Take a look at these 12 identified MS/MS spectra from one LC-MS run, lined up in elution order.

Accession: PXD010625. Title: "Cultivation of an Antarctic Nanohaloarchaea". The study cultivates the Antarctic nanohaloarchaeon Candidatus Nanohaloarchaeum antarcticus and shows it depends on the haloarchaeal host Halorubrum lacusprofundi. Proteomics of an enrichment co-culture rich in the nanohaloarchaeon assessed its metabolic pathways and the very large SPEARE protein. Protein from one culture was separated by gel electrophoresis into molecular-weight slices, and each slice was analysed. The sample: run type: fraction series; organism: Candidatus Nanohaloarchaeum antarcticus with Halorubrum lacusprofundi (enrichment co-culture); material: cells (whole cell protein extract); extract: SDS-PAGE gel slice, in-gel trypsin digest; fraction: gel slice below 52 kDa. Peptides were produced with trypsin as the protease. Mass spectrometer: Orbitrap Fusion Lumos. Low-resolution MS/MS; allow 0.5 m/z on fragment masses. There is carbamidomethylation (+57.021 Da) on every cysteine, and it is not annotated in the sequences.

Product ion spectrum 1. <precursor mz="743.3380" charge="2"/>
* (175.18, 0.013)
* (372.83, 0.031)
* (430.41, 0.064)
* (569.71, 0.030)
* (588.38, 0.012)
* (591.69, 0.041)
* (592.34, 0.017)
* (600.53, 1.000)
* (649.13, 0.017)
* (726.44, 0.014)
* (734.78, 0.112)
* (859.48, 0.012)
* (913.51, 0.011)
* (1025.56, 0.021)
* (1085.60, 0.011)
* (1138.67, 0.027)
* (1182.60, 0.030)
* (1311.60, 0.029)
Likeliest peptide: NGDPGADDRAAAAER, probability 0.90
Peak labels: 175.18: y(1), 372.83: y(7) 2+, 430.41: y(8) 2+, 588.38: y(6), 600.53: y(12) 2+, 726.44: y(7)-H2O, 859.48: y(8), 1085.60: y(11)-NH3, 1311.60: b(14)

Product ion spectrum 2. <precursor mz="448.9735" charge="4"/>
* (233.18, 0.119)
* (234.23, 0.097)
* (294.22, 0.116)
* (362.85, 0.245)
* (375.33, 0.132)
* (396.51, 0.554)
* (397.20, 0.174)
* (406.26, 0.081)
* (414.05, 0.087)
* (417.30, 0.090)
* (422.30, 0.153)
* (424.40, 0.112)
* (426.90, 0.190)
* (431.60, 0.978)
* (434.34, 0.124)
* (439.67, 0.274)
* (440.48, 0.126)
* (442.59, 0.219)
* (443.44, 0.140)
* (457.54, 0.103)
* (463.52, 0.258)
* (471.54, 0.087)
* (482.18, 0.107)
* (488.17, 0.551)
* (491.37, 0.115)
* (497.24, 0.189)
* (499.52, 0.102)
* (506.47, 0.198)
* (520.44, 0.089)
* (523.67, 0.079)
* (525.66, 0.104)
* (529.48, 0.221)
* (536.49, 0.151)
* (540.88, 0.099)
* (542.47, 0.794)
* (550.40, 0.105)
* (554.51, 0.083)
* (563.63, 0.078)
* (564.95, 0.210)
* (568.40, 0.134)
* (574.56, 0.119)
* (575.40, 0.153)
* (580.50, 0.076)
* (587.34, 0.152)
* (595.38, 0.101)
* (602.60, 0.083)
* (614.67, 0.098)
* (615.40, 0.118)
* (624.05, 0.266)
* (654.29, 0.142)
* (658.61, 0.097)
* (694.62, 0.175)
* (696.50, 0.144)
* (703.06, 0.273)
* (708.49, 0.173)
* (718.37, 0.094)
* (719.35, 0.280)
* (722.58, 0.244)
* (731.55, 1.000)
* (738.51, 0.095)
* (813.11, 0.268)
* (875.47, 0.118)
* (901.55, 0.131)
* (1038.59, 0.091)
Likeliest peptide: APYGGGIRAPEHHSESK, probability 0.98
Peak labels: 422.30: b(9) 2+, 488.17: y(14) 3+, 542.47: y(15) 3+, 580.50: y(10)-H2O 2+, 587.34: y(5), 703.06: y(13) 2+, 731.55: y(14) 2+, 813.11: y(15) 2+

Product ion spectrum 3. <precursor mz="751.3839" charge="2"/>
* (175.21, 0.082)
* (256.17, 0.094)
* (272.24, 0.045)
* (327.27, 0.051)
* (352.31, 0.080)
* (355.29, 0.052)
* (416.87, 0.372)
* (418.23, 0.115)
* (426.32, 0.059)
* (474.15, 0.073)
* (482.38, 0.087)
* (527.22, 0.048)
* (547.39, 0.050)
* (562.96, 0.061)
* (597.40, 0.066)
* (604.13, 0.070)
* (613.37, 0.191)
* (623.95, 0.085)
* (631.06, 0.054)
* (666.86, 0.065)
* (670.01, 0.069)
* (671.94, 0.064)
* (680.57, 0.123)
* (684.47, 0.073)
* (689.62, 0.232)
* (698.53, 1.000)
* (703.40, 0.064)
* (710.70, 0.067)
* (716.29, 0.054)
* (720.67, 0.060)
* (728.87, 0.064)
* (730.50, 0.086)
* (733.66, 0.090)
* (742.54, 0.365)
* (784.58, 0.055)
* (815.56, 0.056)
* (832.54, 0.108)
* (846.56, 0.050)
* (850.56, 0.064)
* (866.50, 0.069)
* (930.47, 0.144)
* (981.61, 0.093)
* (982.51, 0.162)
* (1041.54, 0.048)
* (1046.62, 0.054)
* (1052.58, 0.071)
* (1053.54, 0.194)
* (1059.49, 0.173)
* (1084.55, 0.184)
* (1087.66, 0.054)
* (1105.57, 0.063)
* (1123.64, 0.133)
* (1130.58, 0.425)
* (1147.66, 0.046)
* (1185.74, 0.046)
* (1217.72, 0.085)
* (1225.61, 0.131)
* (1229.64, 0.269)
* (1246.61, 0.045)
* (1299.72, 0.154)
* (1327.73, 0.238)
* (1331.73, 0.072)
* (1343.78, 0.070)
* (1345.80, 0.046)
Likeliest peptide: AAIVAEDERESGVR, probability 0.99
Peak labels: 175.21: y(1), 256.17: b(3), 327.27: a(4), 355.29: b(4), 416.87: y(7) 2+, 418.23: y(4), 426.32: b(5), 474.15: y(8) 2+, 547.39: y(5), 623.95: y(11) 2+, 680.57: y(12) 2+, 703.40: y(6), 742.54: parent-H2O 2+, 832.54: y(7), 930.47: y(8)-NH3, 1059.49: y(9)-NH3, 1084.55: b(10), 1130.58: y(10)-NH3, 1147.66: y(10), 1229.64: y(11)-NH3, 1246.61: y(11), 1299.72: a(13), 1327.73: b(13)

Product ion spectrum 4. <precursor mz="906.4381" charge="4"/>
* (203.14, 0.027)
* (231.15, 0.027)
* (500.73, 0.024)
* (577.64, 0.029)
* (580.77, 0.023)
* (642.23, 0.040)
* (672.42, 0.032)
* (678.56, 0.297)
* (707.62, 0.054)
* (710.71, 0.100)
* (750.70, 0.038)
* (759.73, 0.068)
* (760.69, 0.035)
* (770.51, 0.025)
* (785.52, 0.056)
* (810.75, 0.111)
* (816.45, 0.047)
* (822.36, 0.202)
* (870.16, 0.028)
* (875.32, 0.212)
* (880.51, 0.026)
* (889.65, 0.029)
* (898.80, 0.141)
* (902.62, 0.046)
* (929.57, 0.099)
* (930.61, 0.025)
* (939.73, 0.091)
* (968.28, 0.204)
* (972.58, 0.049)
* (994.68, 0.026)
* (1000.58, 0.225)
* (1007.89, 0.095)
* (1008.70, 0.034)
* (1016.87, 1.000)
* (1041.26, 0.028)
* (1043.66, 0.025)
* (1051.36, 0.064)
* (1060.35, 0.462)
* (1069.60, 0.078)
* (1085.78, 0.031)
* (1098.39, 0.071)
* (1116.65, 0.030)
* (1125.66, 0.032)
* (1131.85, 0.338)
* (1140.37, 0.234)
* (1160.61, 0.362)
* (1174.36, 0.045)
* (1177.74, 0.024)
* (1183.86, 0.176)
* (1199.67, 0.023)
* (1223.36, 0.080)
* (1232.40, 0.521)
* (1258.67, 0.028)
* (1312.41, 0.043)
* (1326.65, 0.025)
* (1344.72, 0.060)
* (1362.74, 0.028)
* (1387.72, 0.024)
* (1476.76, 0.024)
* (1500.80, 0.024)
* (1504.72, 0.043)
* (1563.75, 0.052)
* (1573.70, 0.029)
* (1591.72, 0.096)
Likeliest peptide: TETGDRVGLACPSCSPGEETVHEVLRPGGQATVR, probability 0.99
Peak labels: 203.14: a(2), 231.15: b(2), 500.73: b(10) 2+, 580.77: b(11) 2+, 710.71: y(13) 2+, 785.52: y(8), 810.75: y(15) 2+, 816.45: b(8), 875.32: y(24) 3+ or y(16) 2+, 898.80: y(25) 3+, 929.57: b(9), 939.73: y(17) 2+, 968.28: y(18) 2+, 972.58: a(10), 1000.58: b(10), 1007.89: y(19)-H2O 2+, 1016.87: y(19) 2+, 1060.35: y(20) 2+, 1131.85: y(32) 3+, 1140.37: y(21) 2+, 1160.61: b(11), 1183.86: y(22) 2+, 1223.36: y(23)-H2O 2+, 1232.40: y(23) 2+, 1312.41: y(24) 2+, 1326.65: b(13)-H2O, 1344.72: b(13), 1476.76: a(14), 1504.72: b(14), 1563.75: a(15), 1573.70: b(15)-H2O, 1591.72: b(15)

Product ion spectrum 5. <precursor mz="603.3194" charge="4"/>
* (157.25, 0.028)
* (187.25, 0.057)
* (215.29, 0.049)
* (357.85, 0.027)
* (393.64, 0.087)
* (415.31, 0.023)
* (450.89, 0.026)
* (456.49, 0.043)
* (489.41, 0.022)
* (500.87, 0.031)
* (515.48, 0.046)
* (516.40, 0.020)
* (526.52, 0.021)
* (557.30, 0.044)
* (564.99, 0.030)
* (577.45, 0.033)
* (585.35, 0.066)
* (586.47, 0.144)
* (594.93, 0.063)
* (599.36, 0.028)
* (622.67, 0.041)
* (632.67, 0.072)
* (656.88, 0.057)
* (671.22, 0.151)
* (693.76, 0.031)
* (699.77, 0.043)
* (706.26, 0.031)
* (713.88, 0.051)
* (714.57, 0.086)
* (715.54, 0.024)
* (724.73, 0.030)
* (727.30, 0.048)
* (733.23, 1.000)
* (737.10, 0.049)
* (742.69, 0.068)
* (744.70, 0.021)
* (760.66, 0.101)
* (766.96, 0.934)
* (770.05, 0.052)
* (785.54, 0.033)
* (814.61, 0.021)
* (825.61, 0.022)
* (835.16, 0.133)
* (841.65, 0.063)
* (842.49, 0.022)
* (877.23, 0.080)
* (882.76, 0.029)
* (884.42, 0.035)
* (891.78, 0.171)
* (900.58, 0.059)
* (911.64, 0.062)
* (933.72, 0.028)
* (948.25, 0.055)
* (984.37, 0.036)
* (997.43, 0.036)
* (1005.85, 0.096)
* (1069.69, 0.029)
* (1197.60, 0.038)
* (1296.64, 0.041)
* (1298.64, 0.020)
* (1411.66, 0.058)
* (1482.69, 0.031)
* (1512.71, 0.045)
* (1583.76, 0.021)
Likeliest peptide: ITGEDIIGRPDDEVDAKAVLQR, probability 0.99
Peak labels: 157.25: y(1)-H2O, 187.25: a(2), 215.29: b(2), 357.85: y(6) 2+, 393.64: y(7) 2+, 450.89: y(8) 2+, 515.48: y(4), 564.99: y(10) 2+, 586.47: y(5), 622.67: y(11) 2+, 714.57: y(6), 715.54: y(6) isotope, 760.66: y(21)-H2O 3+, 785.54: y(7), 835.16: y(15) 2+, 891.78: y(16) 2+, 900.58: y(8), 948.25: y(17) 2+, 1005.85: y(18) 2+, 1411.66: b(13)

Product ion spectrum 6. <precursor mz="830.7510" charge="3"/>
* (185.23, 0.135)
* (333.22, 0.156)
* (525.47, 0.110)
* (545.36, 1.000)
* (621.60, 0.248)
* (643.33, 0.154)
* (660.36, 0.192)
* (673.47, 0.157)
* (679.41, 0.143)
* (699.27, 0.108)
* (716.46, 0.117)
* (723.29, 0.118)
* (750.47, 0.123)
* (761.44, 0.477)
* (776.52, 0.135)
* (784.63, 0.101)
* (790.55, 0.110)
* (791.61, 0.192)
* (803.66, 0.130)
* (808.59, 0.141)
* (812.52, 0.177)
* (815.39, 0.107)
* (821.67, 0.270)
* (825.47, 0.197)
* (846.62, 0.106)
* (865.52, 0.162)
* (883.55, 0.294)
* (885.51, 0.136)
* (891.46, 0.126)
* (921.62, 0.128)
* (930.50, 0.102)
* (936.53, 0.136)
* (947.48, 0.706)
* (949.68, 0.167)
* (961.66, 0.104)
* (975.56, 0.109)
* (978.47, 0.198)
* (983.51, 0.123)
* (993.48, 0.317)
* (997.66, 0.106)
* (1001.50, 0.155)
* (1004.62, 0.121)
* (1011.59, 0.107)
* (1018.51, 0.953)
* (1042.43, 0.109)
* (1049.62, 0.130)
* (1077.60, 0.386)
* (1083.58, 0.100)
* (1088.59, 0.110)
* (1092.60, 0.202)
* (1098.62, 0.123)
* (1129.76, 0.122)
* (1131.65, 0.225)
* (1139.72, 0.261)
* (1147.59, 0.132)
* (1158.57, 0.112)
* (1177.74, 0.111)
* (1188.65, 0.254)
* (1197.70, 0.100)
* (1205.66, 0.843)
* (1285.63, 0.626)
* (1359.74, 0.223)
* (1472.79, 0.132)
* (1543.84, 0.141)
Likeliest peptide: IVNELQSHGVQPGIAWTDPDASR, probability 0.99
Peak labels: 185.23: a(2), 333.22: y(3), 545.36: y(5), 643.33: y(12) 2+ or y(6)-NH3, 660.36: y(6), 679.41: b(6)-H2O or y(19) 3+, 761.44: y(7), 776.52: y(15)-H2O 2+, 865.52: b(16) 2+, 921.62: b(8), 947.48: y(8), 961.66: y(18) 2+, 978.47: b(9), 1001.50: y(9)-NH3, 1018.51: y(9), 1049.62: a(10), 1077.60: b(10), 1131.65: y(10), 1139.72: y(21) 2+, 1158.57: b(22) 2+, 1188.65: y(11), 1205.66: b(11), 1285.63: y(12), 1359.74: b(13), 1472.79: b(14), 1543.84: b(15)

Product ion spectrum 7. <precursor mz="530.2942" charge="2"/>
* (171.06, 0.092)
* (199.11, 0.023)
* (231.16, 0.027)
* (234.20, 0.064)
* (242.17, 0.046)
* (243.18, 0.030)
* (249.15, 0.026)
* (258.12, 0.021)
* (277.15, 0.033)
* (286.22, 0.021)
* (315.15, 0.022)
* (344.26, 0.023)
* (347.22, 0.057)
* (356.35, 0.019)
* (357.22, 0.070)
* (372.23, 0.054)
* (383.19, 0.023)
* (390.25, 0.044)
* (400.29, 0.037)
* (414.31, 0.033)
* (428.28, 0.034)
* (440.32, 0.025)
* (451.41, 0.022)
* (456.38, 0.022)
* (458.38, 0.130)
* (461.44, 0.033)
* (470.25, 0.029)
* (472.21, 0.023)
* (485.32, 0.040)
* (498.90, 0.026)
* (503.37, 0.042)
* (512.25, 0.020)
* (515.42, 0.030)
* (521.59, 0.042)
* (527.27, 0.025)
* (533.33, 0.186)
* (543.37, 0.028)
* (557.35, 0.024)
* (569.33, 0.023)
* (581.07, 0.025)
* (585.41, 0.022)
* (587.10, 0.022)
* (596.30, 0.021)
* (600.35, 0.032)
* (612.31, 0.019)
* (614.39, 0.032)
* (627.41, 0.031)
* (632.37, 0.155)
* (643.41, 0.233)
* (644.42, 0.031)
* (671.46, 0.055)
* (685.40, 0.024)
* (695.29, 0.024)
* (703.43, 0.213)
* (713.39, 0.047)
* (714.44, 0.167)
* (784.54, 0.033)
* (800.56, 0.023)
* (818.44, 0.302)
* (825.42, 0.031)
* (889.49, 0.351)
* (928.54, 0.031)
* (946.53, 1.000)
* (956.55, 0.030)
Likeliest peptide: LGADAVWLSK, probability 0.99
Peak labels: 171.06: b(2), 234.20: y(2), 242.17: b(3), 347.22: y(3), 357.22: b(4), 428.28: b(5), 515.42: y(4)-H2O, 527.27: b(6), 533.33: y(4), 614.39: y(5)-H2O, 632.37: y(5), 695.29: b(7)-H2O, 703.43: y(6), 713.39: b(7), 818.44: y(7), 889.49: y(8), 928.54: y(9)-H2O, 946.53: y(9)

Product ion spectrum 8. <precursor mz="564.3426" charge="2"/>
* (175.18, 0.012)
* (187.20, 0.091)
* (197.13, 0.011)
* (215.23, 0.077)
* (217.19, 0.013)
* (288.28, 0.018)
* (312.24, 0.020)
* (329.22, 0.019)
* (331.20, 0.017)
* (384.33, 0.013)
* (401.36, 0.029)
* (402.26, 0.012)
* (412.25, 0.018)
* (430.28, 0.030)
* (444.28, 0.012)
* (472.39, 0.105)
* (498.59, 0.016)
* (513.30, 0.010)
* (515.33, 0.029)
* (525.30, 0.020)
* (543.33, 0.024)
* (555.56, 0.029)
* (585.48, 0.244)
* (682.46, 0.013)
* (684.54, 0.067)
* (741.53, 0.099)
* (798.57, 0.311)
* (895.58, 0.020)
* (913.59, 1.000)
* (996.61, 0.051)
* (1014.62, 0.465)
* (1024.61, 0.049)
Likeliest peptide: ITDGGVIAILR, probability 0.99
Peak labels: 175.18: y(1), 187.20: a(2), 215.23: b(2), 288.28: y(2), 312.24: b(3)-H2O, 401.36: y(3), 444.28: b(5), 472.39: y(4), 515.33: a(6), 525.30: b(6)-H2O, 543.33: b(6), 555.56: parent-H2O 2+, 585.48: y(5), 684.54: y(6), 741.53: y(7), 798.57: y(8), 895.58: y(9)-H2O, 913.59: y(9), 996.61: y(10)-H2O, 1014.62: y(10)

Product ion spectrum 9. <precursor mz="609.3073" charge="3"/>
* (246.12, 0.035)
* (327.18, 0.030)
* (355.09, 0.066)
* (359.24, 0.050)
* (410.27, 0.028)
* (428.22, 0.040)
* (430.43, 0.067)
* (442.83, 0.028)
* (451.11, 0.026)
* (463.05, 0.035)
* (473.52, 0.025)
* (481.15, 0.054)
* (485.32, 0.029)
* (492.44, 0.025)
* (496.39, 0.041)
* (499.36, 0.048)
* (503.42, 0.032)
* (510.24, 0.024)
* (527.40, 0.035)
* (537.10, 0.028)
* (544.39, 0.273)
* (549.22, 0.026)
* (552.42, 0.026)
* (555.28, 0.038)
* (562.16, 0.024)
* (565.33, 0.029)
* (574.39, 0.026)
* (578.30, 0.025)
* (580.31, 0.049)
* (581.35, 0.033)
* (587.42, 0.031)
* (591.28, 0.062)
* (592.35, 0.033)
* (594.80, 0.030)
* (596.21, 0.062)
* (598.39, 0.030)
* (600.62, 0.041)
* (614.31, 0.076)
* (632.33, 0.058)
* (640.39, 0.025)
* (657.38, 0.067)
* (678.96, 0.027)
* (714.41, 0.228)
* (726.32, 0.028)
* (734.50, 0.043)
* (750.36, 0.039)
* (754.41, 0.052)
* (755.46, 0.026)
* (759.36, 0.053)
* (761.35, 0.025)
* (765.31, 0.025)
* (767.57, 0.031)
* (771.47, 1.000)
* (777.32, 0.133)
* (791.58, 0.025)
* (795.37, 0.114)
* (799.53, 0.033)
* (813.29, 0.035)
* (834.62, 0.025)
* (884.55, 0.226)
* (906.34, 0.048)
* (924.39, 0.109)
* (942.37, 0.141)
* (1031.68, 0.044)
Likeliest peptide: ESQTADYFLGGINAIAR, probability 0.99
Peak labels: 246.12: y(2), 327.18: b(3)-H2O, 359.24: y(3), 428.22: b(4)-H2O, 442.83: y(9) 2+, 544.39: y(5), 632.33: b(6), 640.39: y(6)-NH3, 657.38: y(6), 714.41: y(7), 771.47: y(8), 777.32: b(7)-H2O, 795.37: b(7), 884.55: y(9), 924.39: b(8)-H2O, 942.37: b(8), 1031.68: y(10)

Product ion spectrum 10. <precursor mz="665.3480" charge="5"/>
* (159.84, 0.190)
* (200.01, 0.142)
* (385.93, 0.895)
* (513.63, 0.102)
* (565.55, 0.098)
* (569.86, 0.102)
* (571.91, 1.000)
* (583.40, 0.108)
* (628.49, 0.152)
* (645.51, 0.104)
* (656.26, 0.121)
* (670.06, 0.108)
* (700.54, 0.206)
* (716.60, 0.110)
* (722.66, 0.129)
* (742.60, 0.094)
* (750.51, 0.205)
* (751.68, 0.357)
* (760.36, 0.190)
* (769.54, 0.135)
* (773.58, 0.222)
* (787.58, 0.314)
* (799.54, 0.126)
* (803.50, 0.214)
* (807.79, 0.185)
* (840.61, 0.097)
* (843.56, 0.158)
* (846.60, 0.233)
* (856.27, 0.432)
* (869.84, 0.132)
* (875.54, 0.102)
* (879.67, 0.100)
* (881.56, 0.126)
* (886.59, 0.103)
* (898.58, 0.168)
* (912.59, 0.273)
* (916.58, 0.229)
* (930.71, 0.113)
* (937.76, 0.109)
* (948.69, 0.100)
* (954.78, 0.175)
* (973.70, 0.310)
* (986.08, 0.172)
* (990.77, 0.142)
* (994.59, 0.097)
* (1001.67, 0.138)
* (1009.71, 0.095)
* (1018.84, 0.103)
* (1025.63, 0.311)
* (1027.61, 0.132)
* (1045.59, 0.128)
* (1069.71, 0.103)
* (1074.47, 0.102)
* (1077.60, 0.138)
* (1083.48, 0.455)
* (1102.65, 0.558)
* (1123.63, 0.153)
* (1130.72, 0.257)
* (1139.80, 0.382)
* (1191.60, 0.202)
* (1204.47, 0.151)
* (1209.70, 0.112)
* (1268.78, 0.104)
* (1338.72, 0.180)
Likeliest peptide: AFNSNHQILLAEKAKELAGELEESEWPIR, probability 0.99
Peak labels: 513.63: b(9) 2+ or b(14) 3+, 569.86: b(10) 2+, 670.06: b(12) 2+, 700.54: y(5), 769.54: b(14) 2+ or y(6)-H2O, 787.58: y(6), 799.54: b(7), 803.50: b(22) 3+, 875.54: b(24) 3+, 912.59: b(8), 916.58: y(7), 954.78: b(17) 2+, 1009.71: b(19)-H2O 2+, 1018.84: b(19) 2+, 1025.63: b(9), 1027.61: y(8)-H2O, 1045.59: y(8), 1083.48: b(20) 2+, 1130.72: b(21)-H2O 2+, 1139.80: b(21) 2+, 1204.47: b(22) 2+, 1209.70: b(11), 1268.78: b(23) 2+, 1338.72: b(12)

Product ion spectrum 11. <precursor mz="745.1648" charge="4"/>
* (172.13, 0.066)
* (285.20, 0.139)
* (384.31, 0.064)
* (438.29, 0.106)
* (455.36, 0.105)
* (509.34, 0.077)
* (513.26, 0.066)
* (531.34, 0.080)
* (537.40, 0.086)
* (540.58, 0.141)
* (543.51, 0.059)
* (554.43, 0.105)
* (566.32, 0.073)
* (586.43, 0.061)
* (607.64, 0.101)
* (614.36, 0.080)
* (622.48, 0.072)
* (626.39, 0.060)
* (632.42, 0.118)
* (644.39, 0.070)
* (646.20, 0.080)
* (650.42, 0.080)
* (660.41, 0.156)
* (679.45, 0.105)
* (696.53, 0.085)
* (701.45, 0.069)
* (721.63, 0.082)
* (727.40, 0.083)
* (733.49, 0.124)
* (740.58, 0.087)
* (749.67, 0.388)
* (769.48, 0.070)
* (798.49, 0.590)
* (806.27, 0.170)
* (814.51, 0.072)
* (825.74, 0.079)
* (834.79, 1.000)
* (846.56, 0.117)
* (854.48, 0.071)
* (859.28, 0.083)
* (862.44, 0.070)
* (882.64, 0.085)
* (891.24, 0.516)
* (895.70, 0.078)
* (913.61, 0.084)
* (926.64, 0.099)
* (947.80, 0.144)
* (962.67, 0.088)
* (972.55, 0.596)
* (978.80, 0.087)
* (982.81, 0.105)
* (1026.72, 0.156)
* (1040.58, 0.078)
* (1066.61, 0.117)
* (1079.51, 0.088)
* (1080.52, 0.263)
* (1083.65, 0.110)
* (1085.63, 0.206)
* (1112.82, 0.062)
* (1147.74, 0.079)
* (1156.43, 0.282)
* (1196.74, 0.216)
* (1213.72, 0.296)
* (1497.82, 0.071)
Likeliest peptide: GNLVAVISDGSAILGLGNLGALPSKPVMEGK, probability 0.99
Peak labels: 172.13: b(2), 285.20: b(3), 384.31: b(4), 438.29: b(5)-NH3 or y(8) 2+, 455.36: b(5), 537.40: b(6)-NH3, 543.51: y(10) 2+, 554.43: b(6), 607.64: y(12) 2+, 632.42: y(19) 3+, 650.42: b(7)-NH3, 660.41: y(6), 749.67: y(15) 2+, 769.48: b(17) 2+, 806.27: y(16) 2+, 825.74: y(17)-H2O 2+, 834.79: y(17) 2+, 891.24: y(18) 2+, 926.64: b(10), 947.80: y(19) 2+, 972.55: y(9), 1026.72: y(21) 2+, 1066.61: b(12)-H2O, 1085.63: y(10), 1112.82: y(23) 2+, 1156.43: y(24) 2+, 1196.74: y(12)-NH3, 1213.72: y(12), 1497.82: y(15)

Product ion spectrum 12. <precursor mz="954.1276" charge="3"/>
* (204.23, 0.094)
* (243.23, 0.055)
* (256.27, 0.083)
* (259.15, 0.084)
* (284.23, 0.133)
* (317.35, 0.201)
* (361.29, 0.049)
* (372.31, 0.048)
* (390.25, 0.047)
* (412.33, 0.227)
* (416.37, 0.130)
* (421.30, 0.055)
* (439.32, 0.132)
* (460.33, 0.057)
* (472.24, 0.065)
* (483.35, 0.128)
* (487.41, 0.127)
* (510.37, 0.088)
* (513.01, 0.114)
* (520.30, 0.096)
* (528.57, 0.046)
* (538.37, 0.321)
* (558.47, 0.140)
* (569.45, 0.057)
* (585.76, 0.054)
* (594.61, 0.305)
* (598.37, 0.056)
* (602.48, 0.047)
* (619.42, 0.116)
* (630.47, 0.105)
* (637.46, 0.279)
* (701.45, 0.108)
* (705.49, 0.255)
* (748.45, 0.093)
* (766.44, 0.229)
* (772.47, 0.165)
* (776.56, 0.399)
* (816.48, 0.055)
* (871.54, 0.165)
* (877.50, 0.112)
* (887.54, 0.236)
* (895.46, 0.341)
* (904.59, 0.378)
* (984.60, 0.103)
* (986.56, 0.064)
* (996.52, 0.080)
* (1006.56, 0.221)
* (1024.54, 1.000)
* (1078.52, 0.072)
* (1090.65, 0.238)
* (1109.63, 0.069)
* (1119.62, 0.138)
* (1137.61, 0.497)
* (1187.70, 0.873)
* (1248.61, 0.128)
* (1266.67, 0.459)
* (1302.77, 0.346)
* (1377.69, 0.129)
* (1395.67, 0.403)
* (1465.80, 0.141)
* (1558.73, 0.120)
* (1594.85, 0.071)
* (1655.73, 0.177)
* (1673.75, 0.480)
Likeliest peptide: EATHVVEEELEEYDPWQAFAAVLGK, probability 0.99
Peak labels: 204.23: y(2), 284.23: b(3)-H2O, 317.35: y(3), 416.37: y(4), 421.30: b(4)-H2O, 439.32: b(4), 487.41: y(5), 510.37: a(5), 513.01: b(9) 2+, 520.30: b(5)-H2O, 538.37: b(5), 558.47: y(6), 569.45: b(10) 2+, 594.61: y(11) 2+, 619.42: b(6)-H2O, 637.46: b(6), 705.49: y(7), 748.45: b(7)-H2O, 766.44: b(7), 776.56: y(8), 877.50: b(8)-H2O, 887.54: y(9)-NH3 or y(23) 3+, 895.46: b(8), 904.59: y(9), 996.52: a(9), 1006.56: b(9)-H2O, 1024.54: b(9), 1078.52: b(18) 2+, 1090.65: y(10), 1109.63: a(10), 1119.62: b(10)-H2O, 1137.61: b(10), 1187.70: y(11), 1248.61: b(11)-H2O, 1266.67: b(11), 1302.77: y(12), 1377.69: b(12)-H2O, 1395.67: b(12), 1465.80: y(13), 1558.73: b(13), 1594.85: y(14), 1655.73: b(14)-H2O, 1673.75: b(14)